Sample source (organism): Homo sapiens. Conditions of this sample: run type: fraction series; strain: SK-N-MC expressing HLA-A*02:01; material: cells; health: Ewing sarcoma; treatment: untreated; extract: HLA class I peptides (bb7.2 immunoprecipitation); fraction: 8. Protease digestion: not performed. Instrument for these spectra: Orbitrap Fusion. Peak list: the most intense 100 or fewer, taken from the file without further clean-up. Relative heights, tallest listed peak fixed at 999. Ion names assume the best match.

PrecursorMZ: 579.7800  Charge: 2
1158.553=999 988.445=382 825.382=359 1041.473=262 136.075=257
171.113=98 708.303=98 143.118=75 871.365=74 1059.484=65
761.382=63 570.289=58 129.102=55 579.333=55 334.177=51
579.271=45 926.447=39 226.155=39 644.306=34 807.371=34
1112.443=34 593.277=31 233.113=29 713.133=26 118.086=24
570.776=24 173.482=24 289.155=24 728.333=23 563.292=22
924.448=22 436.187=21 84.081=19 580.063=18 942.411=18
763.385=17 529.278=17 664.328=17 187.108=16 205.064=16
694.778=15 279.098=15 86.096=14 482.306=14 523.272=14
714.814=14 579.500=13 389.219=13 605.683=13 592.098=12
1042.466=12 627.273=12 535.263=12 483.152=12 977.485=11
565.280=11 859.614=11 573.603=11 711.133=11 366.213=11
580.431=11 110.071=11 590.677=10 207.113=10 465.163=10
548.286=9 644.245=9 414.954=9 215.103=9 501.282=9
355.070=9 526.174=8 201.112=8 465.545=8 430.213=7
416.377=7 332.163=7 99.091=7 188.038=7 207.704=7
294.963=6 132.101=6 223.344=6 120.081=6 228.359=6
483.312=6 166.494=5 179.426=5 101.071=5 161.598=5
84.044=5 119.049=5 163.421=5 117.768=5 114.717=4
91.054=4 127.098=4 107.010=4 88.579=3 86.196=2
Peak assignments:
* 118.086 = y1
* 233.113 = y2
* 728.333 = y6
* 825.382 = y7
* 988.445 = y8
* 1059.484 = y9
* 171.113 = b2
* 334.177 = b3
* 763.385 = b7
* 926.447 = b8
* 1041.473 = b9
* 215.103 = y2-H2O
* 664.328 = y6-CH4SO
* 761.382 = y7-CH4SO
* 807.371 = y7-H2O
* 924.448 = y8-CH4SO
* 143.118 = a2
* 570.776 = prec-H2O^2
* 1158.553 = prec
* 205.064 = internal-GM(ox)
* 226.155 = internal-PK
* 279.098 = internal-YD
* 332.163 = internal-AYP
* 389.219 = internal-YPK
* 430.213 = internal-PKGM(ox)
* 483.152 = internal-GM(ox)YD
* 593.277 = internal-PKGM(ox)Y
* 708.303 = internal-PKGM(ox)YD
* 84.081 = Imm-K-NH3
* 136.075 = Imm-Y
Sequence: VAYPKGM(ox)YDV
ID confidence: 99%
PTMs: oxidation on M7; Formula: C53H79N11O16S; Monoisotopic mass: 1157.5427 Da; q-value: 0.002; Organism: Homo sapiens